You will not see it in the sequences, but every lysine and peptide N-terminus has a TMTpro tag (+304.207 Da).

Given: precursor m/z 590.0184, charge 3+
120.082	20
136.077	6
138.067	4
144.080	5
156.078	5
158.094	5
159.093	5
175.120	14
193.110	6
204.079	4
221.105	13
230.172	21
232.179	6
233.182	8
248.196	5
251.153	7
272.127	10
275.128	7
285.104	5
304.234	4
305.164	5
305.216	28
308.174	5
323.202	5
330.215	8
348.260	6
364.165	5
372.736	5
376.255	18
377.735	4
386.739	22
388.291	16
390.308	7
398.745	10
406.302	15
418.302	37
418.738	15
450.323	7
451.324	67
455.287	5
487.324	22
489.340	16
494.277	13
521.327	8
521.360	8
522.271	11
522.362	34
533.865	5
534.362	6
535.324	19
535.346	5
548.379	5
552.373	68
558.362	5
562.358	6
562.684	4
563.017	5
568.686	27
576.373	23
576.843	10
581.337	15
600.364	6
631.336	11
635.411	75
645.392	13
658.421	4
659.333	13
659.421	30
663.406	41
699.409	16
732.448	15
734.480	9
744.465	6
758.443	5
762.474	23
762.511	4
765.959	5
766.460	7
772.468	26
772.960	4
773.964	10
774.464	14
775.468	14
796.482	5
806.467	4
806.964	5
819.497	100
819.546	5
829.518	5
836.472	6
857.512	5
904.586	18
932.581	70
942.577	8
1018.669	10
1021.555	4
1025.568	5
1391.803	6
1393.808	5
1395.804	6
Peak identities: 819.50 = b6; 635.41 = a4; 932.58 = b7; 552.37 = y2; 451.32 = y1; 663.41 = b4; 305.22 = cleaved tag; 568.69 = prec-CH4SO 3+; 772.47 = y4-CH4SO; 576.37 = b3; 762.47 = b5; 386.74 = y4-CH4SO 2+; 535.32 = b8 2+; 904.59 = a7; 376.26 = b1; 699.41 = y3; 489.34 = b2; 418.74 = y4 2+; 645.39 = b4-H2O; 734.48 = a5; 942.58 = y6-CH4SO; 744.47 = b5-H2O; 348.26 = a1; 836.47 = y4; 534.36 = y2-H2O; 535.35 = y2-NH3; 558.36 = b3-H2O; 548.38 = a3; 308.17 = internal-GLH
Candidate: ALSSVGLHM(ox)TK
Est. probability: 99%
Chemical formula: C65[13C]14H136N16[15N]4O22S; Theoretical neutral mass: 1767.0210 Da; Precursor mass error: +7.0 ppm; Explained intensity: 54%; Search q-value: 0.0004; Organism: Mus musculus; Observed mass: 1767.033 Da

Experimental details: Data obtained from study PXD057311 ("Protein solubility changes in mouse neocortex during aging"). The sample is from Mus musculus. Proteolytic enzyme: trypsin. Instrument: Orbitrap Exploris 480; fragmentation: HCD.